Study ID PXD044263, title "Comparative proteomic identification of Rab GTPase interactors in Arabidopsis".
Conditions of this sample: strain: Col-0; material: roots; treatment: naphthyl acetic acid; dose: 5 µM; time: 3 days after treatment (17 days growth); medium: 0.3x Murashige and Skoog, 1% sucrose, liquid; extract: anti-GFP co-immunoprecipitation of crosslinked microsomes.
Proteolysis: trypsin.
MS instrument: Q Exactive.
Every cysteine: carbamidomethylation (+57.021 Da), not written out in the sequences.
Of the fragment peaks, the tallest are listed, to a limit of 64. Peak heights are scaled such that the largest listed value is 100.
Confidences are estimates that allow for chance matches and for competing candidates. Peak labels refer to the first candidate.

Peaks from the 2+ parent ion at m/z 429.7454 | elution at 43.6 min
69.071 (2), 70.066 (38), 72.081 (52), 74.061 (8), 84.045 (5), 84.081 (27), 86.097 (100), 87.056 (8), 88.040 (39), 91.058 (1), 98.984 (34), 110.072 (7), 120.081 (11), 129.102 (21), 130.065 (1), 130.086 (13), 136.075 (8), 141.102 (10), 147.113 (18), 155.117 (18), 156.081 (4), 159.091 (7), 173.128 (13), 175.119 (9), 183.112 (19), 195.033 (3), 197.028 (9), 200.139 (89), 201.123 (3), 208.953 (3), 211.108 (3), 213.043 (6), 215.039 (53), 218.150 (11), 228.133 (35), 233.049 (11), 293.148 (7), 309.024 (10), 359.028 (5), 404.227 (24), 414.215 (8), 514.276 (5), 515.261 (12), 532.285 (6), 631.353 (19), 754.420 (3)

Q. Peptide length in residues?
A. The peptide is 7 residues long.

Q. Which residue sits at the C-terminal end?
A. Lysine, symbol K.

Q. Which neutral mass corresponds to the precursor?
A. 857.476 Da, which is the difference m/z − 1.00728 multiplied by 2.

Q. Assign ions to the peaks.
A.
* 147.113 = y1+
* 218.150 = y2+
* 404.227 = y3+
* 532.285 = y4+
* 631.353 = y5+
* 228.133 = b2+
* 129.102 = y1-H2O+
* 130.086 = y1-NH3+
* 201.123 = y2-NH3+
* 514.276 = y4-H2O+
* 515.261 = y4-NH3+
* 211.108 = b2-NH3+
* 87.056 = a1+
* 200.139 = a2+
* 72.081 = imm V
* 84.045 = imm Q-NH3
* 84.081 = imm K-NH3
* 86.097 = imm L/I
* 159.091 = imm W

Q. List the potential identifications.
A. {"NIVQWAK": 0.99}

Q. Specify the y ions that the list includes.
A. y1, y2, y3, y4 and y5.

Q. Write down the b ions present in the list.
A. b2.

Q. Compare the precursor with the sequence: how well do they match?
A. Referenced to the computed m/z of 429.7452, the error is +0.4 ppm.

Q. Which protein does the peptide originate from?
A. Putative receptor-like protein kinase (At2g37050, Q9ZQC2), residues 844 to 850; the same sequence is also encoded elsewhere (other genes: 4).